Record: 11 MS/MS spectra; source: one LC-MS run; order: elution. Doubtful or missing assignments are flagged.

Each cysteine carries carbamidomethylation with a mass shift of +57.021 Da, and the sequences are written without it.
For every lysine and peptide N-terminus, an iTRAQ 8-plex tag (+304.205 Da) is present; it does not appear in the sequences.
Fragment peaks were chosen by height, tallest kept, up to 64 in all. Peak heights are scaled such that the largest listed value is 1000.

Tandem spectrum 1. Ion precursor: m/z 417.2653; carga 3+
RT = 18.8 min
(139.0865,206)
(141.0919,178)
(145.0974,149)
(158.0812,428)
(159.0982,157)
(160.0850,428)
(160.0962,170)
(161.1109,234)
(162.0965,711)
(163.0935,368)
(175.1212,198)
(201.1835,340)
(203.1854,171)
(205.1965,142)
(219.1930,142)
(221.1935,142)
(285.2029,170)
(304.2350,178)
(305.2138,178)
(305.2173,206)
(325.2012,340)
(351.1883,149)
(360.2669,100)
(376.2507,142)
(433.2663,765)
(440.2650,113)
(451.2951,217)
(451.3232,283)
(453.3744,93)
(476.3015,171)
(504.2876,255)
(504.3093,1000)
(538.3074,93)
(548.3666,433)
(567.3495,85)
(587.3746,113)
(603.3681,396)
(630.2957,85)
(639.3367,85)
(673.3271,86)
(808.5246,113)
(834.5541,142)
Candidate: unassigned

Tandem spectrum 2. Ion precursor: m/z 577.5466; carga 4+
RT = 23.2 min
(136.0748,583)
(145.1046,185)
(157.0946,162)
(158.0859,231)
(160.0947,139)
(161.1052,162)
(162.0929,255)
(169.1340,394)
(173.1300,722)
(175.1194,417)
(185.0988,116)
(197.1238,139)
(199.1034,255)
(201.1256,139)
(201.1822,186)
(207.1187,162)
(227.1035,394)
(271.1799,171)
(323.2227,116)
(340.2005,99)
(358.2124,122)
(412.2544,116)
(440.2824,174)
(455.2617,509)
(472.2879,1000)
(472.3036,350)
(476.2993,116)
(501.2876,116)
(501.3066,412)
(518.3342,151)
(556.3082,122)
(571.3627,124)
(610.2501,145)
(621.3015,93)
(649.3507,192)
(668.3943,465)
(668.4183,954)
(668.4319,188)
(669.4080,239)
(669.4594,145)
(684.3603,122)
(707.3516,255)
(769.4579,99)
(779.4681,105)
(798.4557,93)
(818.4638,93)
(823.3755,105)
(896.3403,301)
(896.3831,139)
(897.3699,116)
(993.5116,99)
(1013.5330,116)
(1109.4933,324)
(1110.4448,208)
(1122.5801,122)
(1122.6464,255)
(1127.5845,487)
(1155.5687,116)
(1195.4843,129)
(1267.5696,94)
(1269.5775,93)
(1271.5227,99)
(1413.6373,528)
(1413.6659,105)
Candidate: GRPPGQDDGGGDPEPVPSLR (90%)
Calculated monoisotopic mass: 2306.1558 Da; Error: +0.7 ppm; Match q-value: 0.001; Protein: RDD domain-containing protein (FAM8A1, A0ABI7YSY6)
Interpreted peaks:
(136.0748,583) "none"
(145.1046,185) "none"
(157.0946,162) "none"
(158.0859,231) "none"
(160.0947,139) "none"
(161.1052,162) "none"
(162.0929,255) "none"
(169.1340,394) "none"
(173.1300,722) "none"
(175.1194,417) "y1"
(185.0988,116) "none"
(197.1238,139) "none"
(199.1034,255) "none"
(201.1256,139) "none"
(201.1822,186) "none"
(207.1187,162) "none"
(227.1035,394) "none"
(271.1799,171) "y2-NH3"
(323.2227,116) "none"
(340.2005,99) "none"
(358.2124,122) "y3-NH3"
(412.2544,116) "none"
(440.2824,174) "none"
(455.2617,509) "y4-NH3"
(472.2879,1000) "y4"
(472.3036,350) "none"
(476.2993,116) "none"
(501.2876,116) "none"
(501.3066,412) "b2-NH3"
(518.3342,151) "b2"
(556.3082,122) "none"
(571.3627,124) "y5"
(610.2501,145) "internal PPGQDD"
(621.3015,93) "b10++"
(649.3507,192) "none"
(668.3943,465) "none"
(668.4183,954) "y6"
(668.4319,188) "none"
(669.4080,239) "none"
(669.4594,145) "none"
(684.3603,122) "none"
(707.3516,255) "none"
(769.4579,99) "b5"
(779.4681,105) "none"
(798.4557,93) "none"
(818.4638,93) "none"
(823.3755,105) "none"
(896.3403,301) "none"
(896.3831,139) "none"
(897.3699,116) "none"
(993.5116,99) "none"
(1013.5330,116) "none"
(1109.4933,324) "none"
(1110.4448,208) "none"
(1122.5801,122) "none"
(1122.6464,255) "none"
(1127.5845,487) "b8"
(1155.5687,116) "none"
(1195.4843,129) "none"
(1267.5696,94) "none"
(1269.5775,93) "none"
(1271.5227,99) "none"
(1413.6373,528) "none"
(1413.6659,105) "b12"

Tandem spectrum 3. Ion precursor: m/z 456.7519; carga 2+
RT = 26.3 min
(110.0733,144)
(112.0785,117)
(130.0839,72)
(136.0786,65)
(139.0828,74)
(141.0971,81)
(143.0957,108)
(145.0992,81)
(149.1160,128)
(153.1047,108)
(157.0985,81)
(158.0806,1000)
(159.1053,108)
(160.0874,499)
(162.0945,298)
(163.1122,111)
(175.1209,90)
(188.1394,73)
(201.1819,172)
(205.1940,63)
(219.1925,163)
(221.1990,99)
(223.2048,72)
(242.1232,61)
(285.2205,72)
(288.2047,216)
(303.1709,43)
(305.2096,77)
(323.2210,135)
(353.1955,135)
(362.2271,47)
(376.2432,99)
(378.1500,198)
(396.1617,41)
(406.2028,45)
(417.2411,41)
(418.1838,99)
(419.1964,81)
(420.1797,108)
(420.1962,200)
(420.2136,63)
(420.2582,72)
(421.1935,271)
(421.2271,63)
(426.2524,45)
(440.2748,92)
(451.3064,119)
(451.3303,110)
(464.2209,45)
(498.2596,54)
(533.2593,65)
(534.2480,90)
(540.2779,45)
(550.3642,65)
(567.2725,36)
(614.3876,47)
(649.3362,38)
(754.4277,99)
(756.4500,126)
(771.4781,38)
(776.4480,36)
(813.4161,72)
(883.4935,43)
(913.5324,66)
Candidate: not identified

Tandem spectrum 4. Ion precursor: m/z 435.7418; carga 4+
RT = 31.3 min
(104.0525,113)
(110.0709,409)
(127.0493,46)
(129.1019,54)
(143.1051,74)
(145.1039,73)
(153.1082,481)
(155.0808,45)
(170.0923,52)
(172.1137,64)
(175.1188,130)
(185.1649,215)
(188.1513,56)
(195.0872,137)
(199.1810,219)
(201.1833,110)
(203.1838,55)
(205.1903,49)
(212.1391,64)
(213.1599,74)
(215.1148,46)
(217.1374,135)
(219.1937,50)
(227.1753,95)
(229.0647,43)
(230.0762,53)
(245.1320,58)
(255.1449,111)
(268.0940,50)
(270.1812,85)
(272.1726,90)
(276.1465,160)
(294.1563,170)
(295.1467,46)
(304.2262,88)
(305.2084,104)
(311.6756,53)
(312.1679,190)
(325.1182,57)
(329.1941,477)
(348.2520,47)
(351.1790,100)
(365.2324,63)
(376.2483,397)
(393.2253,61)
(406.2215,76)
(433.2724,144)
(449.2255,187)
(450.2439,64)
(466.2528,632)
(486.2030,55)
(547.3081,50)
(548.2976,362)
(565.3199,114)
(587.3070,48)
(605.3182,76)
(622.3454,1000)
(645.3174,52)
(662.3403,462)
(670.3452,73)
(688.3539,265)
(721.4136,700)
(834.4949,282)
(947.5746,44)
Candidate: AGDGVRSEQIFTR (30%); or another sequence or form (70%)
Interpreted peaks:
(104.0525,113) "none"
(110.0709,409) "none"
(127.0493,46) "none"
(129.1019,54) "none"
(143.1051,74) "none"
(145.1039,73) "none"
(153.1082,481) "none"
(155.0808,45) "none"
(170.0923,52) "none"
(172.1137,64) "none"
(175.1188,130) "y1"
(185.1649,215) "none"
(188.1513,56) "none"
(195.0872,137) "none"
(199.1810,219) "none"
(201.1833,110) "none"
(203.1838,55) "none"
(205.1903,49) "none"
(212.1391,64) "none"
(213.1599,74) "none"
(215.1148,46) "none"
(217.1374,135) "none"
(219.1937,50) "none"
(227.1753,95) "none"
(229.0647,43) "none"
(230.0762,53) "none"
(245.1320,58) "none"
(255.1449,111) "none"
(268.0940,50) "none"
(270.1812,85) "none"
(272.1726,90) "none"
(276.1465,160) "none"
(294.1563,170) "none"
(295.1467,46) "none"
(304.2262,88) "none"
(305.2084,104) "none"
(311.6756,53) "none"
(312.1679,190) "none"
(325.1182,57) "none"
(329.1941,477) "none"
(348.2520,47) "a1"
(351.1790,100) "none"
(365.2324,63) "none"
(376.2483,397) "b1"
(393.2253,61) "none"
(406.2215,76) "none"
(433.2724,144) "b2"
(449.2255,187) "none"
(450.2439,64) "none"
(466.2528,632) "none"
(486.2030,55) "none"
(547.3081,50) "none"
(548.2976,362) "b3"
(565.3199,114) "none"
(587.3070,48) "b4-H2O"
(605.3182,76) "b4"
(622.3454,1000) "none"
(645.3174,52) "none"
(662.3403,462) "none"
(670.3452,73) "none"
(688.3539,265) "none"
(721.4136,700) "none"
(834.4949,282) "none"
(947.5746,44) "none"

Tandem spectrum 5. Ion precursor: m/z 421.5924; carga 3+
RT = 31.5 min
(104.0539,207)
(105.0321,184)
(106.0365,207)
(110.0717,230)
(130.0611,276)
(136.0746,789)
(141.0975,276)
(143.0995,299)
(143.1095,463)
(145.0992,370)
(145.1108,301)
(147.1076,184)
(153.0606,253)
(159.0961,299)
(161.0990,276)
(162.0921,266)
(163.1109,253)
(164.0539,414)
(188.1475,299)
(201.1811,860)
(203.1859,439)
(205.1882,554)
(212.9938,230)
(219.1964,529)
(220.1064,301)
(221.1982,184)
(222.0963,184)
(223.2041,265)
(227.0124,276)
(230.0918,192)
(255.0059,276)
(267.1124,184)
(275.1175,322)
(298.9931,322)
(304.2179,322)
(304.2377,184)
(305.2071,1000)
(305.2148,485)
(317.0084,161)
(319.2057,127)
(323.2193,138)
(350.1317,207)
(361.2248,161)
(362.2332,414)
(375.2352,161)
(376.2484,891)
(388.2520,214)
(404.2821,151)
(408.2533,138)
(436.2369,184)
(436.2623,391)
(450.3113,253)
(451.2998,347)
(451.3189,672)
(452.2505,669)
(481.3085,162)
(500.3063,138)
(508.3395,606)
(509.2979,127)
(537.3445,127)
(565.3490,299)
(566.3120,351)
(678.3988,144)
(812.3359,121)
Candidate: unidentified

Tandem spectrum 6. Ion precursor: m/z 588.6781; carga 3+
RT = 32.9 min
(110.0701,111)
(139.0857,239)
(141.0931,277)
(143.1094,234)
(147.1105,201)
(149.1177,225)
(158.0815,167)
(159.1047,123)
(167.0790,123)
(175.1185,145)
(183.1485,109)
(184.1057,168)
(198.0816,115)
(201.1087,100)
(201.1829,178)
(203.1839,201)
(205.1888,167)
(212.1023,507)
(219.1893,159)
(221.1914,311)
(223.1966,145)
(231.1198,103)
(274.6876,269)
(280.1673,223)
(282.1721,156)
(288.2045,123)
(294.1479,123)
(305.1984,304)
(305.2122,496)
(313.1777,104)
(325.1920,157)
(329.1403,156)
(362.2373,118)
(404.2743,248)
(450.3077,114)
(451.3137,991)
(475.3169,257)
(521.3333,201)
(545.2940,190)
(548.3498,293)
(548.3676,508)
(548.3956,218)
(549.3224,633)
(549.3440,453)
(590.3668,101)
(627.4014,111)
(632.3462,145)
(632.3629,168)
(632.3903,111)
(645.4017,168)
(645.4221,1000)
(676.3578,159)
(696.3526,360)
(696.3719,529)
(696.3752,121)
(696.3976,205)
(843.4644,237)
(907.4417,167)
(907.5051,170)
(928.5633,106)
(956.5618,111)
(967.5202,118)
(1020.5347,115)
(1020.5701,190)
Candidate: PFM[Oxidation]PNLVPPK (50%); or another sequence or form (50%)
Interpreted peaks:
(110.0701,111) "none"
(139.0857,239) "none"
(141.0931,277) "none"
(143.1094,234) "none"
(147.1105,201) "none"
(149.1177,225) "none"
(158.0815,167) "none"
(159.1047,123) "none"
(167.0790,123) "none"
(175.1185,145) "none"
(183.1485,109) "none"
(184.1057,168) "none"
(198.0816,115) "none"
(201.1087,100) "none"
(201.1829,178) "none"
(203.1839,201) "none"
(205.1888,167) "none"
(212.1023,507) "none"
(219.1893,159) "none"
(221.1914,311) "none"
(223.1966,145) "none"
(231.1198,103) "none"
(274.6876,269) "y2++"
(280.1673,223) "none"
(282.1721,156) "none"
(288.2045,123) "none"
(294.1479,123) "none"
(305.1984,304) "none"
(305.2122,496) "intact tag"
(313.1777,104) "none"
(325.1920,157) "none"
(329.1403,156) "none"
(362.2373,118) "none"
(404.2743,248) "none"
(450.3077,114) "none"
(451.3137,991) "y1"
(475.3169,257) "none"
(521.3333,201) "a2"
(545.2940,190) "none"
(548.3498,293) "none"
(548.3676,508) "y2"
(548.3956,218) "none"
(549.3224,633) "none"
(549.3440,453) "b2"
(590.3668,101) "none"
(627.4014,111) "none"
(632.3462,145) "none"
(632.3629,168) "b3-CH4SO"
(632.3903,111) "none"
(645.4017,168) "none"
(645.4221,1000) "y3"
(676.3578,159) "none"
(696.3526,360) "none"
(696.3719,529) "b3"
(696.3752,121) "none"
(696.3976,205) "none"
(843.4644,237) "b5-CH4SO"
(907.4417,167) "none"
(907.5051,170) "none"
(928.5633,106) "none"
(956.5618,111) "none"
(967.5202,118) "none"
(1020.5347,115) "b6"
(1020.5701,190) "none"

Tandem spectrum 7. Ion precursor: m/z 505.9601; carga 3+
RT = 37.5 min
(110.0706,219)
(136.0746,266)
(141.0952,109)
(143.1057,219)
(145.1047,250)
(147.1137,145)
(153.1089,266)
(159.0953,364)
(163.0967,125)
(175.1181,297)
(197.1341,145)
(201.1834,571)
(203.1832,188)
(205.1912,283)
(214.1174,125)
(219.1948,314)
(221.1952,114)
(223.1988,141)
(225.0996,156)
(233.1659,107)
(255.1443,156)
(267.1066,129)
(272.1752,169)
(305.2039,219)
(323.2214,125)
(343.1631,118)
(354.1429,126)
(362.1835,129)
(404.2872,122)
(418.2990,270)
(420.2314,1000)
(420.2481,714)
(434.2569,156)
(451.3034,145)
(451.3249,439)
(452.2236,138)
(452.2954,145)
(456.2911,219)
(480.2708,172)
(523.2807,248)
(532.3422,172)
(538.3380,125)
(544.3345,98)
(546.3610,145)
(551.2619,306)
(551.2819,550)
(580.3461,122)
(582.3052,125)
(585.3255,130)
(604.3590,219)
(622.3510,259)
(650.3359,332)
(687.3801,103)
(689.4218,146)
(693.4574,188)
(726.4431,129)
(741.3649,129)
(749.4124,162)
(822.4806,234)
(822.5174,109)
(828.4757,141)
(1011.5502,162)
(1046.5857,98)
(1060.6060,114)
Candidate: IRDIEEAIPR (55%); or another sequence or form (45%)
Interpreted peaks:
(110.0706,219) "none"
(136.0746,266) "none"
(141.0952,109) "none"
(143.1057,219) "none"
(145.1047,250) "none"
(147.1137,145) "none"
(153.1089,266) "none"
(159.0953,364) "none"
(163.0967,125) "none"
(175.1181,297) "y1"
(197.1341,145) "none"
(201.1834,571) "none"
(203.1832,188) "none"
(205.1912,283) "none"
(214.1174,125) "none"
(219.1948,314) "none"
(221.1952,114) "none"
(223.1988,141) "none"
(225.0996,156) "none"
(233.1659,107) "none"
(255.1443,156) "y2-NH3"
(267.1066,129) "none"
(272.1752,169) "y2"
(305.2039,219) "none"
(323.2214,125) "none"
(343.1631,118) "none"
(354.1429,126) "none"
(362.1835,129) "none"
(404.2872,122) "none"
(418.2990,270) "b1"
(420.2314,1000) "none"
(420.2481,714) "none"
(434.2569,156) "none"
(451.3034,145) "none"
(451.3249,439) "none"
(452.2236,138) "none"
(452.2954,145) "none"
(456.2911,219) "y4"
(480.2708,172) "none"
(523.2807,248) "none"
(532.3422,172) "none"
(538.3380,125) "none"
(544.3345,98) "none"
(546.3610,145) "none"
(551.2619,306) "none"
(551.2819,550) "none"
(580.3461,122) "none"
(582.3052,125) "none"
(585.3255,130) "y5"
(604.3590,219) "none"
(622.3510,259) "none"
(650.3359,332) "none"
(687.3801,103) "none"
(689.4218,146) "b3"
(693.4574,188) "none"
(726.4431,129) "none"
(741.3649,129) "none"
(749.4124,162) "none"
(822.4806,234) "none"
(822.5174,109) "none"
(828.4757,141) "none"
(1011.5502,162) "none"
(1046.5857,98) "none"
(1060.6060,114) "b6"

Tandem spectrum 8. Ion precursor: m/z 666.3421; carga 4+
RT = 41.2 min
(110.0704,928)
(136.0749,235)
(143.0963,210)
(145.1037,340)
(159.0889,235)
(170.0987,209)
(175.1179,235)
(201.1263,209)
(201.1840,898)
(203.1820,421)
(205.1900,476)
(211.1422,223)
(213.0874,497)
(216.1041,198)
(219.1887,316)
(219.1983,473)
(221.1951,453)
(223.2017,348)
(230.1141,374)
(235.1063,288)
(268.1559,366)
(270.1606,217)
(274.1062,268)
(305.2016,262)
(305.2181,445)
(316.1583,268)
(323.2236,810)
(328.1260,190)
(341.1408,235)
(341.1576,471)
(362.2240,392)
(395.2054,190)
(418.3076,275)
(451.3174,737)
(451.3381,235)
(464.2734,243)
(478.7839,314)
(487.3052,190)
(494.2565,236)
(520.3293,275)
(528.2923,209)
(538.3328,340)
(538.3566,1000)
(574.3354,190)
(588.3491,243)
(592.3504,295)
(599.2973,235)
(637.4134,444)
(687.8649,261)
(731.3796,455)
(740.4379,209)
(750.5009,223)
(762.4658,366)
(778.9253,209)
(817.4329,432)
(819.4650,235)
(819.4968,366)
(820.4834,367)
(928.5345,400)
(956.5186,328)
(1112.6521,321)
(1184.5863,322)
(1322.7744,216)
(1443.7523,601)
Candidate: not identified

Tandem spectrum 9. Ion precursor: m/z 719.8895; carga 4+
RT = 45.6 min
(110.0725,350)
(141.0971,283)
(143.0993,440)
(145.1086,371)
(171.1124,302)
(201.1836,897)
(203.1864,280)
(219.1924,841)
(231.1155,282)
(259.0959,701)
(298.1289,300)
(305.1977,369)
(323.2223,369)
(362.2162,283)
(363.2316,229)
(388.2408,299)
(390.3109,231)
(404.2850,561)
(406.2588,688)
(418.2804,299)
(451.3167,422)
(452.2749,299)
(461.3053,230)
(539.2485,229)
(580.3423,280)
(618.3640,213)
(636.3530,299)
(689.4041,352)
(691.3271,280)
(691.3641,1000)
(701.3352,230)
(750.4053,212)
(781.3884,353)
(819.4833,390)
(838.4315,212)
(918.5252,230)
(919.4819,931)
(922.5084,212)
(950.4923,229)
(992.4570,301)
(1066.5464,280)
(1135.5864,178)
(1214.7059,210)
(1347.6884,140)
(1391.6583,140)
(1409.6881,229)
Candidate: no peptide assigned

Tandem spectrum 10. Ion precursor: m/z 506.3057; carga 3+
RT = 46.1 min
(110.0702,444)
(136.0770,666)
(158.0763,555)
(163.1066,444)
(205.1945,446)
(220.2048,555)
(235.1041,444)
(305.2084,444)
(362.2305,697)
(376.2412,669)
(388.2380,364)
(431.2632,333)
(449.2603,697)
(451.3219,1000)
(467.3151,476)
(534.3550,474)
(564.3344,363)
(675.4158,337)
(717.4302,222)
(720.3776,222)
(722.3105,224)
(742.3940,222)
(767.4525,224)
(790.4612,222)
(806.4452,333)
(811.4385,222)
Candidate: no reliable match

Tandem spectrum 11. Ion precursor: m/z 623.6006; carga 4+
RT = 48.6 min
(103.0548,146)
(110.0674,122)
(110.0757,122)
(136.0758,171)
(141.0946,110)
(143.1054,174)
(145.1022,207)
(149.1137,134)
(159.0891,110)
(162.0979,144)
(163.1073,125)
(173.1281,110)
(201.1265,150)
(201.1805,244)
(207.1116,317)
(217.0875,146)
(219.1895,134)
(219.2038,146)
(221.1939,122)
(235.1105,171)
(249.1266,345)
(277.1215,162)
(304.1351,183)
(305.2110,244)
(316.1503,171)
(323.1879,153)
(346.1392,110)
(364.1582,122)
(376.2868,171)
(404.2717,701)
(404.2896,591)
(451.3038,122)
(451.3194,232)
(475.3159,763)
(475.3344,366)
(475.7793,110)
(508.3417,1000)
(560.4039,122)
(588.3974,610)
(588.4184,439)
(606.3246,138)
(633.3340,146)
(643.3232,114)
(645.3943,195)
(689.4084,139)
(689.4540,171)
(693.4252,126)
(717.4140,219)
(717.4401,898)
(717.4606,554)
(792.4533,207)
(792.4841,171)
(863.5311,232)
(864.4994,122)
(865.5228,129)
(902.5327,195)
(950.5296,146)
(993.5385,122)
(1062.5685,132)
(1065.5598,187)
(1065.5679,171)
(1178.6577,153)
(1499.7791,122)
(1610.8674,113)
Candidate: GLITFENNTYLLEPMK (25%); or another sequence or form (75%)
Interpreted peaks:
(103.0548,146) "none"
(110.0674,122) "none"
(110.0757,122) "none"
(136.0758,171) "imm(Y)"
(141.0946,110) "none"
(143.1054,174) "none"
(145.1022,207) "none"
(149.1137,134) "none"
(159.0891,110) "none"
(162.0979,144) "none"
(163.1073,125) "none"
(173.1281,110) "none"
(201.1265,150) "none"
(201.1805,244) "none"
(207.1116,317) "none"
(217.0875,146) "none"
(219.1895,134) "none"
(219.2038,146) "none"
(221.1939,122) "none"
(235.1105,171) "none"
(249.1266,345) "none"
(277.1215,162) "none"
(304.1351,183) "none"
(305.2110,244) "intact tag"
(316.1503,171) "none"
(323.1879,153) "none"
(346.1392,110) "none"
(364.1582,122) "none"
(376.2868,171) "none"
(404.2717,701) "none"
(404.2896,591) "none"
(451.3038,122) "none"
(451.3194,232) "y1"
(475.3159,763) "b2"
(475.3344,366) "none"
(475.7793,110) "none"
(508.3417,1000) "none"
(560.4039,122) "a3"
(588.3974,610) "b3"
(588.4184,439) "none"
(606.3246,138) "none"
(633.3340,146) "none"
(643.3232,114) "none"
(645.3943,195) "none"
(689.4084,139) "none"
(689.4540,171) "b4"
(693.4252,126) "none"
(717.4140,219) "none"
(717.4401,898) "none"
(717.4606,554) "none"
(792.4533,207) "none"
(792.4841,171) "none"
(863.5311,232) "none"
(864.4994,122) "none"
(865.5228,129) "none"
(902.5327,195) "none"
(950.5296,146) "none"
(993.5385,122) "none"
(1062.5685,132) "b7-NH3"
(1065.5598,187) "none"
(1065.5679,171) "y15++"
(1178.6577,153) "none"
(1499.7791,122) "none"
(1610.8674,113) "none"

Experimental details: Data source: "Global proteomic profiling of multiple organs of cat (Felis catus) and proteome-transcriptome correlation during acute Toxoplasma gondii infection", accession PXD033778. The material is from Felis catus. Experimental condition: time: 7 days post-infection. Enzyme used for proteolysis: trypsin. The instrument was TripleTOF 5600.